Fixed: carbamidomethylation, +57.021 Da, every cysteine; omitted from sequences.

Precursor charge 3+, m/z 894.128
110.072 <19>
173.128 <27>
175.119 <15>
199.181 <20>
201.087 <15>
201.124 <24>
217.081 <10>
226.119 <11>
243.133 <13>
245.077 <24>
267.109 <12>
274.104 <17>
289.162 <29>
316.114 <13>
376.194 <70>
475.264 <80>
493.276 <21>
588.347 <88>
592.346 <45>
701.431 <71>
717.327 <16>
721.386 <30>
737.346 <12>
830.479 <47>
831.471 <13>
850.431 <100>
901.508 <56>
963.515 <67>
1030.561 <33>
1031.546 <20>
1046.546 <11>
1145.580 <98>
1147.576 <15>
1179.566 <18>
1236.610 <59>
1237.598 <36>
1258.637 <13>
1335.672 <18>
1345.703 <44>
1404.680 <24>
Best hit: IIEHVEEITDGVSLDEAEIIVSGGR [99%]
Modifications: none; Chemical formula: C115H190N30O43; Calculated monoisotopic mass: 2679.3603 Da; Explained intensity: 89%; Cleavages seen: 17 of 24; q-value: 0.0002; Protein: Electron transfer flavoprotein subunit alpha (TPE_1253, S5ZZM0); Residues: 199-223; Measured neutral mass: 2679.362 Da
Interpreted peaks:
b7: 850.431
y11: 1145.580
y6: 588.347
y5: 475.264
y7: 701.431
y4: 376.194
b8: 963.515
b11: 1236.610
y9: 901.508
y8: 830.479
b5: 592.346
y13: 1345.703
y10: 1030.561
b6: 721.386
y3: 289.162
int. SL-CO: 173.128
b13-H2O: 1404.680
int. SL: 201.124
int. DE: 245.077
b4: 493.276
a2: 199.181
imm. H: 110.072
b12: 1335.672
int. TDG: 274.104
int. EA: 201.087
y1: 175.119
int. IE: 243.133
int. DEA: 316.114
int. EH: 267.109
b9-H2O: 1046.546
int. TD: 217.081

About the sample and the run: Sample details: organism: Treponema pedis; material: cell pellet. Cleavage enzyme: trypsin. Which instrument? Q Exactive.